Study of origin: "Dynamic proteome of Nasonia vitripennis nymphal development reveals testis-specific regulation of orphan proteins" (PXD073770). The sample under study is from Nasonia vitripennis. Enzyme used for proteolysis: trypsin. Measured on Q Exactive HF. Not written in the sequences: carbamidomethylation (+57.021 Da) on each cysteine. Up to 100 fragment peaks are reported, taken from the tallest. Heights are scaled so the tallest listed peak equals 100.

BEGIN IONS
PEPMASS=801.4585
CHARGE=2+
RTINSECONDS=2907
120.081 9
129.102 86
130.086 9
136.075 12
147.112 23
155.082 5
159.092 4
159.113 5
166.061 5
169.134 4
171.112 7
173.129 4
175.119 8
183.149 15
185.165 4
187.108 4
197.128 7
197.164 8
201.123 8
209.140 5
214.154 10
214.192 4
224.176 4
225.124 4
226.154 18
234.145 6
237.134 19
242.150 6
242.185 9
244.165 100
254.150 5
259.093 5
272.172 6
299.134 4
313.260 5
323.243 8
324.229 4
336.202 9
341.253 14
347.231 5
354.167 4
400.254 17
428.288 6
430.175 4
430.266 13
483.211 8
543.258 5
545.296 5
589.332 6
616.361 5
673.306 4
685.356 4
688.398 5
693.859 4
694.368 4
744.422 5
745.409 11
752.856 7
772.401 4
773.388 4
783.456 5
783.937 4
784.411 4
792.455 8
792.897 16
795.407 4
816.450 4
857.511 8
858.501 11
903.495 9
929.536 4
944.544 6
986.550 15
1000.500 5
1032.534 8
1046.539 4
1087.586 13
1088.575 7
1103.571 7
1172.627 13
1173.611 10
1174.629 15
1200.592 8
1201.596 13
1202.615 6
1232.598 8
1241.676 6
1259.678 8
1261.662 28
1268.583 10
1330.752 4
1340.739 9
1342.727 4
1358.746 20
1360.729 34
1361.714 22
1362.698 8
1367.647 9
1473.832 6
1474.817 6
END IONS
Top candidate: KIVSSTGALSLDSVPK
Confidence: 99%
Modified residues: none; Elemental formula: C70H124N18O24; Precursor error: -0.7 ppm; Matched intensity: 57%; Protein match: Dihydrolipoyl dehydrogenase (A0A7M7G3F1); Protein's organism: Nasonia vitripennis; Measured neutral mass: 1600.902 Da
Peak identities: y1 147.112, y2 244.165, y4 430.266, y5 545.296, y7 745.409, y8 858.501, y9 929.536, y10 986.550, y11 1087.586, y12 1174.629, y13 1261.662, y14 1360.729, y15 1473.832, b2 242.185, b3 341.253, b4 428.288, b6 616.361, b8 744.422, b9 857.511, b10 944.544, b13 1259.678, b14 1358.746, y1-H2O 129.102, y1-NH3 130.086, y2-H2O 226.154, y14-H2O 1342.727, b2-H2O 224.176, b3-H2O 323.243, b3-NH3 324.229, b13-H2O 1241.676, b14-H2O 1340.739, a2 214.192, a3 313.260, a14 1330.752, p-H2O++ 792.455, internal-VS-CO 159.113, internal-VP-CO 169.134, internal-LS-CO 173.129, internal-VS 187.108, internal-VP 197.128, internal-LS 201.123, internal-GAL 242.150
Probable second peptide in the scan: VHVTQEDFEMAVAK, charge 2, m/z 802.39; its peaks: b2 237.134, b3 336.202, y7 795.407, y11 1268.583, y12 1367.647